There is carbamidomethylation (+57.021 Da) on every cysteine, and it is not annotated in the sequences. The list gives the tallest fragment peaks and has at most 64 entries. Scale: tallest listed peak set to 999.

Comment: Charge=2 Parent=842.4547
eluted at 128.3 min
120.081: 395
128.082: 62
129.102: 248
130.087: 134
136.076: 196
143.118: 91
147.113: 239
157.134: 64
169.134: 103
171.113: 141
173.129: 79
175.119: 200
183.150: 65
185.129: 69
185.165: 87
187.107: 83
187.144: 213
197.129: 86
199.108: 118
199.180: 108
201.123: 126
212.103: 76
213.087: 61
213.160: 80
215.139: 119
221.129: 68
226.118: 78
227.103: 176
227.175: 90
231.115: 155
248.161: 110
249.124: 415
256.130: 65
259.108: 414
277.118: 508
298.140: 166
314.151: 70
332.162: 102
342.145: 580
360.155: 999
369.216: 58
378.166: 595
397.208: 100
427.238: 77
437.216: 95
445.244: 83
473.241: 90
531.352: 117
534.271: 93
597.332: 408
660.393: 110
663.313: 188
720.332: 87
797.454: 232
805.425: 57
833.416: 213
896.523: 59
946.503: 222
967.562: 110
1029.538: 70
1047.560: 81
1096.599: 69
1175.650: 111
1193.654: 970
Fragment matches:
imm F: 120.081
y1-H2O: 129.102
y1-NH3: 130.087
internal-AV-CO: 143.118
y1: 147.113
internal-AV: 171.113
internal-TI-CO: 187.144
internal-TI-H2O: 197.129
internal-PE-CO: 199.108
internal-LL-CO: 199.180
internal-TI: 215.139
internal-PE: 227.103
internal-LL: 227.175
y2: 248.161
a2: 249.124
b2-H2O: 259.108
b2: 277.118
internal-PEA: 298.140
b3-H2O: 360.155
b3: 378.166
internal-PEAV: 397.208
internal-EAVH: 437.216
b4-H2O: 473.241
y5: 531.352
internal-PEAVH: 534.271
y11++: 597.332
y6: 660.393
internal-PEAVHE: 663.313
y7: 797.454
y8: 896.523
y9: 967.562
y10: 1096.599
y11-H2O: 1175.650
y11: 1193.654
Proposed sequence: EFTIPEAVHEGLLTK
Confidence: confident, 99%
Next best: none
Modifications: none; Monoisotopic mass: 1682.8879 Da; Bond coverage: 11 of 14; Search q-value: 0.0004; Measured neutral mass: 1682.895 Da; Order not shown by the fragments: E1-F2, G11-L13

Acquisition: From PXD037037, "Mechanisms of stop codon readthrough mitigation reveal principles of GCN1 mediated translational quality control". Organisms in this study: Caenorhabditis elegans and Homo sapiens. The digesting enzyme was trypsin. The instrument in this experiment was Q Exactive HF; ions were fragmented by HCD.